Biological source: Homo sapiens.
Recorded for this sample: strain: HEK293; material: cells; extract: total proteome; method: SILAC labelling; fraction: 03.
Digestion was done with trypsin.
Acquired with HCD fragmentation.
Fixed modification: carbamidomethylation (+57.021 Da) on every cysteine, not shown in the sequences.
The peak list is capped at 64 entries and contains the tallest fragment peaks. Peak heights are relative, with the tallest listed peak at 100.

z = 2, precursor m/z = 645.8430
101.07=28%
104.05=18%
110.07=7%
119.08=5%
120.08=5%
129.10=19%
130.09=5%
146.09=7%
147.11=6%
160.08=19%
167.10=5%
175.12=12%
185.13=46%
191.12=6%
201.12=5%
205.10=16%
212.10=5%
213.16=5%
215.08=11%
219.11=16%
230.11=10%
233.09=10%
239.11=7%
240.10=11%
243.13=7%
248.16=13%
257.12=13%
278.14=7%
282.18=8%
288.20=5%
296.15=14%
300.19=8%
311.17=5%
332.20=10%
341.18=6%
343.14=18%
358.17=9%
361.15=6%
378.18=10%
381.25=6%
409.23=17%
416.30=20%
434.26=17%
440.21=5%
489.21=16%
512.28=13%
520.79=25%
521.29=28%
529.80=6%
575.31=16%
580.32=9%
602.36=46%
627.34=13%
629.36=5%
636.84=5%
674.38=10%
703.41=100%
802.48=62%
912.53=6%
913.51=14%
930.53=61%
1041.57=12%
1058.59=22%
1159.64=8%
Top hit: MTQQVTGELRK - very strong, 99%
Modifications: none; Elemental formula: C53H95N17O18S; Theoretical neutral mass: 1289.6762 Da; Protein: Bifunctional 3'-5' exonuclease/ATP-dependent helicase WRN (WRN, Q14191); Residues: 776-786; Species: Homo sapiens
Identified fragments: [(101.07, "imm Q"), (104.05, "imm M"), (129.10, "y1-H2O"), (130.09, "y1-NH3"), (147.11, "y1"), (201.12, "VT internal"), (205.10, "a2"), (212.10, "TQ-H2O internal"), (215.08, "b2-H2O"), (230.11, "TQ internal"), (233.09, "b2"), (243.13, "EL internal"), (257.12, "QQ internal"), (343.14, "b3-H2O"), (358.17, "TQQ internal"), (361.15, "b3"), (416.30, "y3"), (489.21, "b4"), (520.79, "y9-H2O^2"), (521.29, "y9-NH3^2"), (529.80, "y9^2"), (580.32, "y10^2"), (602.36, "y5"), (636.84, "precursor-H2O^2"), (703.41, "y6"), (802.48, "y7"), (912.53, "y8-H2O"), (913.51, "y8-NH3"), (930.53, "y8"), (1041.57, "y9-NH3"), (1058.59, "y9"), (1159.64, "y10")]